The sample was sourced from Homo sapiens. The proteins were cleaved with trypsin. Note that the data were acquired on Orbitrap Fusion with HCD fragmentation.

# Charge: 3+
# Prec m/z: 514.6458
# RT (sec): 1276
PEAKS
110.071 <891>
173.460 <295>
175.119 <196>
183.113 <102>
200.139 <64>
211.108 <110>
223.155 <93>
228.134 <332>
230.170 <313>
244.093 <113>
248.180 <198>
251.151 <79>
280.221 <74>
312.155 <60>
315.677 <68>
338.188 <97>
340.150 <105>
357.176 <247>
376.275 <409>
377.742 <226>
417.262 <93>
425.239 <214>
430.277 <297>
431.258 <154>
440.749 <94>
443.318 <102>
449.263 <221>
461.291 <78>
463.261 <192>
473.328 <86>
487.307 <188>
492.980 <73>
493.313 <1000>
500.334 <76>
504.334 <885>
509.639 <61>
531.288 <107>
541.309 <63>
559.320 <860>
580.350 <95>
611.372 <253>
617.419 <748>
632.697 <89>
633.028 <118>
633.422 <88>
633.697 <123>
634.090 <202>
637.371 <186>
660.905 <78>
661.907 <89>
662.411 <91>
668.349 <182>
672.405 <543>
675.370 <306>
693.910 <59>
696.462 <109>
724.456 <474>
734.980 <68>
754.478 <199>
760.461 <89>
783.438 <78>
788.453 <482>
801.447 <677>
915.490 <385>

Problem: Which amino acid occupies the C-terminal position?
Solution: K, lysine.

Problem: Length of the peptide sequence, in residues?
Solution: Length: 9 residues.

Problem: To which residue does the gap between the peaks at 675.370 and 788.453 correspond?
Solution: With a residue mass of 113.084, leucine or isoleucine (L/I) matches the gap of 113.083.

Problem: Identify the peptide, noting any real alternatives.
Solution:
- [+229.1629]-AM[+15.9949]INLHIQK[+229.1629] - 99%

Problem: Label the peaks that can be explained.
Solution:
- imm. H, 110.071
- tag ion, 230.170
- y1, 376.275
- y4^2+, 377.742
- b6^2+, 463.261
- y2-NH3, 487.307
- prec-CH4SO^3+, 493.313
- y2, 504.334
- b4-CH4SO, 611.372
- y3, 617.419
- b4, 675.370
- b5-CH4SO, 724.456
- y4, 754.478
- a5, 760.461
- b5, 788.453

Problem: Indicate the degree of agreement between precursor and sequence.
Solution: Using the theoretical m/z of 514.6461, one obtains an error of -0.6 ppm.

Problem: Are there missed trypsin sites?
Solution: The peptide contains none.